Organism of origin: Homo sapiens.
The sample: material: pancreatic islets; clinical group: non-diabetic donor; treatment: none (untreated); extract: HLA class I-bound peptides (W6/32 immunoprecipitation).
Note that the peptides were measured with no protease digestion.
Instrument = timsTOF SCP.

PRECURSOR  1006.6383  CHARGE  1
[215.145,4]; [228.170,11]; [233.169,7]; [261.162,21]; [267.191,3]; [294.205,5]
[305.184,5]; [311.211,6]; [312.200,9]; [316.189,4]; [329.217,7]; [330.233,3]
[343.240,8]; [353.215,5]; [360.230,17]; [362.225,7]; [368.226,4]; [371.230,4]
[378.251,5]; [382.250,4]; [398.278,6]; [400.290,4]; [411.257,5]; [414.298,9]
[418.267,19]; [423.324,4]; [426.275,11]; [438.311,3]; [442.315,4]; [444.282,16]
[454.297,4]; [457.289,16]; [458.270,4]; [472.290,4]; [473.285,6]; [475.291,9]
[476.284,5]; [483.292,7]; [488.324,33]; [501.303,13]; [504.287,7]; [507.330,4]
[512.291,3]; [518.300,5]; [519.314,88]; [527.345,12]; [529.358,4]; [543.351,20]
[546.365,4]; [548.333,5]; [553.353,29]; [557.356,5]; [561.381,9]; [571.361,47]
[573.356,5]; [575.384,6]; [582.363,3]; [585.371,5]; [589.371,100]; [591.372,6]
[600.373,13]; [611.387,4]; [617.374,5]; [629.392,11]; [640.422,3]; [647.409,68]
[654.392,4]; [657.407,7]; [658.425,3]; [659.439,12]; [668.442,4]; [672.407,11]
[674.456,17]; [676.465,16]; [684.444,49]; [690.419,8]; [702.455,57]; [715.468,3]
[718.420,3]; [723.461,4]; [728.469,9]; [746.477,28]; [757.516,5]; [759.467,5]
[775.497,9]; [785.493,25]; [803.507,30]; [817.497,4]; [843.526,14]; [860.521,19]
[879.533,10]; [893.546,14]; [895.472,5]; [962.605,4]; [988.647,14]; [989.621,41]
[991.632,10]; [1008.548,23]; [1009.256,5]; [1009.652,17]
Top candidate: IFVKTLTGK 99%
Mods: none
Monoisotopic mass: 1005.6223 Da
Mass error: +8.7 ppm
Bonds covered: 8 of 8
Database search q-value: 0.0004
Residues the ladder does not order: none
Fragment annotation:
305.184 y3
418.267 y4
519.314 y5
647.409 y6
746.477 y7
893.546 y8
261.162 b2
360.230 b3
488.324 b4
589.371 b5
702.455 b6
803.507 b7
860.521 b8
501.303 y5-H2O
629.392 y6-H2O
728.469 y7-H2O
571.361 b5-H2O
684.444 b6-H2O
785.493 b7-H2O
561.381 a5
674.456 a6
775.497 a7
228.170 int. VK
311.211 int. VKT-H2O
316.189 int. TLT
329.217 int. VKT
343.240 int. KTL
444.282 int. KTLT
476.284 int. FVKT